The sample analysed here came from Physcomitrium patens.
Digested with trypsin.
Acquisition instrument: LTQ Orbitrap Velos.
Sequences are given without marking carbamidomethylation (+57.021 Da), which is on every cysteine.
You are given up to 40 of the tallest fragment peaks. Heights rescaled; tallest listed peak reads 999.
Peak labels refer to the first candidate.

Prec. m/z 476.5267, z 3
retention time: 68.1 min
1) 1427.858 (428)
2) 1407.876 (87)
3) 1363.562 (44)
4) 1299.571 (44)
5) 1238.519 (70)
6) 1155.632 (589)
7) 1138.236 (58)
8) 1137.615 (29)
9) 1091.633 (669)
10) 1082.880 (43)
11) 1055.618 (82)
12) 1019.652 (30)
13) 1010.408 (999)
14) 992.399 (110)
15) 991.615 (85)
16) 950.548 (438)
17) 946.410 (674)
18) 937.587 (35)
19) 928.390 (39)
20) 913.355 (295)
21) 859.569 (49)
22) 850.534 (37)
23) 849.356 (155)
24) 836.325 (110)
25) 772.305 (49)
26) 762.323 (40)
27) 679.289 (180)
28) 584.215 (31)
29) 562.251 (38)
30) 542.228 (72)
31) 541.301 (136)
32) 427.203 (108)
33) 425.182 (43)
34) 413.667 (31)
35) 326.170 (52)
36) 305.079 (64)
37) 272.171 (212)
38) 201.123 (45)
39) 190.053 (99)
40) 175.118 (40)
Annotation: 175.118 (y1) | 190.053 (b1) | 305.079 (b2) | 326.170 (int(DIP)) | 413.667 (y6++) | 427.203 (y3) | 542.228 (y4) | 562.251 (y9++) | 584.215 (int(PSM(ox)HD)) | 679.289 (y5) | 762.323 (y6-CH4SO) | 849.356 (y7-CH4SO) | 913.355 (y7) | 946.410 (y8-CH4SO) | 992.399 (y8-H2O) | 1010.408 (y8) | 1238.519 (y10)
Proposed peptide: (ac)-M(ox)DIPSM(ox)HDHDR (confidence 99%)
Formula: C56H86N18O22S2; Precursor error: -1.6 ppm; Matched intensity: 47%; Bond coverage: 9 of 10; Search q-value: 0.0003; Protein match: Serine/threonine-protein kinase SRK2A (SRK2A, A9TF79); Protein positions: 1-11; Protein's organism: Physcomitrium patens; Residues the ladder does not order: H9-D10